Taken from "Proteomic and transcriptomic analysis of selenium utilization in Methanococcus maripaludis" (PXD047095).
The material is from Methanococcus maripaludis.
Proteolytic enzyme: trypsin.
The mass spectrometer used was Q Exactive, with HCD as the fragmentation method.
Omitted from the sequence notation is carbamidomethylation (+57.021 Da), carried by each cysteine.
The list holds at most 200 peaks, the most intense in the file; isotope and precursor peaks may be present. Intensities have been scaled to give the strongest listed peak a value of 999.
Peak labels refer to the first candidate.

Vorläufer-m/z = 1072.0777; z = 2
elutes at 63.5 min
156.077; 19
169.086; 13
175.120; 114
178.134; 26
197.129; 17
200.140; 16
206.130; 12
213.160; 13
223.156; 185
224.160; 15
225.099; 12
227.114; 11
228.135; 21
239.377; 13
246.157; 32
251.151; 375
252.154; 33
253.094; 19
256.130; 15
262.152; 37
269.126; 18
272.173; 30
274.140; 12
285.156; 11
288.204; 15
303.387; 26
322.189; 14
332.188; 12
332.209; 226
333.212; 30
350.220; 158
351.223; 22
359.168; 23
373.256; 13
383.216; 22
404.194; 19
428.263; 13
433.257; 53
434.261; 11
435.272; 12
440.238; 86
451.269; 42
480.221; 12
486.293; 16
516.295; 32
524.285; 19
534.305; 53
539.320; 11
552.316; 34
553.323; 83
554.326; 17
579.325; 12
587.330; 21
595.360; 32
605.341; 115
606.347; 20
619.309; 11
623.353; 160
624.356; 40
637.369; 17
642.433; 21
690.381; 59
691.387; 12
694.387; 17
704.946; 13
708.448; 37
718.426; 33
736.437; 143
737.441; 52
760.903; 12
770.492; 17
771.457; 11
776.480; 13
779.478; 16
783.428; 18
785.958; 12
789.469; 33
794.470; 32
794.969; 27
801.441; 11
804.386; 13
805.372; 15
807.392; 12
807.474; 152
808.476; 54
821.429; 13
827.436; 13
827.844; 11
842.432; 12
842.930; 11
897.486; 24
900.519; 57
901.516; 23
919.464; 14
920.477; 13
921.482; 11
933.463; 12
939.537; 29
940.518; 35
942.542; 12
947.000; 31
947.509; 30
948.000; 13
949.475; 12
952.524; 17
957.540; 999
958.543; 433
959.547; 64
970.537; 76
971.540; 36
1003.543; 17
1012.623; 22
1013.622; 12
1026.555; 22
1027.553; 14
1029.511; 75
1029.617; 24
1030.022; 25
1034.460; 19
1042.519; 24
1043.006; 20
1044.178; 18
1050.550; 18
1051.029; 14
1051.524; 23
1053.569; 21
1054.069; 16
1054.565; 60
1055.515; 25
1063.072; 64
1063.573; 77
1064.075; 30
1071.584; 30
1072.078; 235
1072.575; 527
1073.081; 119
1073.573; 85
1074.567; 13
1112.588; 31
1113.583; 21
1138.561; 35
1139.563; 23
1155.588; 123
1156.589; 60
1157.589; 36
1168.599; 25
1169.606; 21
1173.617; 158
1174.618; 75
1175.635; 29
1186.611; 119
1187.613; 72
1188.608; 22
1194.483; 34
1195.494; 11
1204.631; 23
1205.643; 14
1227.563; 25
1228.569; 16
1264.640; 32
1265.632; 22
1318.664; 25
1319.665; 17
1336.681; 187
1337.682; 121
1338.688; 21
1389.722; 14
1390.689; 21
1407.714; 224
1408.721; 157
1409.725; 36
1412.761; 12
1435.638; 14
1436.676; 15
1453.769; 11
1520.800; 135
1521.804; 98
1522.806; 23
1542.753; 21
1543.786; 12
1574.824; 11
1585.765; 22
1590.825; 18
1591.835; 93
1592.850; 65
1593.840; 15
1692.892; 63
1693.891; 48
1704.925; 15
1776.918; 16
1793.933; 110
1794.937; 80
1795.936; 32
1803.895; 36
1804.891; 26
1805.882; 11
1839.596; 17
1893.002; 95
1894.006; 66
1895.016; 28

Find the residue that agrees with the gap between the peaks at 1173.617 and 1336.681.
The step is 163.064; tyrosine (Y) has residue mass 163.063 and matches it.

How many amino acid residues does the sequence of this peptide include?
20 amino acid residues.

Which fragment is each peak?
175.120 is y1 +R; 246.157 is y2 +A; 383.216 is y3 +H; 440.238 is y4 +G; 553.323 is y5 +L; 690.381 is y6 +H; 900.519 is y8 +PL; 957.540 is y9 +G; 1173.617 is y11 +TN(+0.98); 1336.681 is y12 +Y; 1407.714 is y13 +A; 1520.800 is y14 +L; 760.903 is y14(2+); 1591.835 is y15 +A; 1692.892 is y16 +T; 1793.933 is y17 +T; 1893.002 is y18 +V; 947.000 is y18(2+); 1003.543 is y19(2+) +L; 251.151 is b2 +HL; 350.220 is b3 +V; 451.269 is b4 +T; 552.316 is b5 +T; 623.353 is b6 +A; 736.437 is b7 +L; 807.474 is b8 +A; 970.537 is b9 +Y; 1186.611 is b11 +TN(+0.98); 1453.769 is b14 +GPL; 1590.825 is b15 +H; 940.518 is y9-17; 1318.664 is y12-18; 1390.689 is y13-17; 1574.824 is y15-17; 1776.918 is y17-17; 332.209 is b3-18; 433.257 is b4-18; 534.305 is b5-18; 605.341 is b6-18; 718.426 is b7-18; 789.469 is b8-18; 952.524 is b9-18; 1053.569 is b10-18; 1168.599 is b11-18; 223.156 is a2; 595.360 is a6; 779.478 is a8; 942.542 is a9; 1063.072 is precursor-18(2+); 1072.078 is precursor(2+); 213.160 is int. LV; 256.130 is int. TTA-18; 274.140 is int. TTA; 224.160 is a2 M+1; 252.154 is b2 M+1; 333.212 is b3-18 M+1; 351.223 is b3 M+1; 434.261 is b4-18 M+1; 554.326 is y5 M+1; 606.347 is b6-18 M+1; 624.356 is b6 M+1; 691.387 is y6 M+1; 737.441 is b7 M+1; 808.476 is b8 M+1; 901.516 is y8 M+1; 947.509 is y18(2+) M+1; 958.543 is y9 M+1; 959.547 is y9 M+2; 971.540 is b9 M+1; 1063.573 is precursor-18(2+) M+1; 1064.075 is precursor-18(2+) M+2; 1072.575 is precursor(2+) M+1; 1073.081 is precursor(2+) M+2; 1169.606 is b11-18 M+1; 1174.618 is y11 M+1; 1187.613 is b11 M+1; 1188.608 is b11 M+2; 1319.665 is y12-18 M+1; 1337.682 is y12 M+1; 1338.688 is y12 M+2; 1408.721 is y13 M+1; 1409.725 is y13 M+2; 1521.804 is y14 M+1; 1522.806 is y14 M+2; 1592.850 is y15 M+1; 1593.840 is y15 M+2; 1693.891 is y16 M+1; 1794.937 is y17 M+1; 1795.936 is y17 M+2; 1894.006 is y18 M+1; 1895.016 is y18 M+2

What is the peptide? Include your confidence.
#1 HLVTTALAYTN(+0.98)GPLHLGHAR	firm

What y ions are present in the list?
y1, y2, y3, y4, y5, y6, y8, y9, y11, y12, y13, y14, y15, y16, y17, y18 and y19.

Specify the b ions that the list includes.
b2, b3, b4, b5, b6, b7, b8, b9, b11, b14 and b15.

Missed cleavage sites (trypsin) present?
It has none.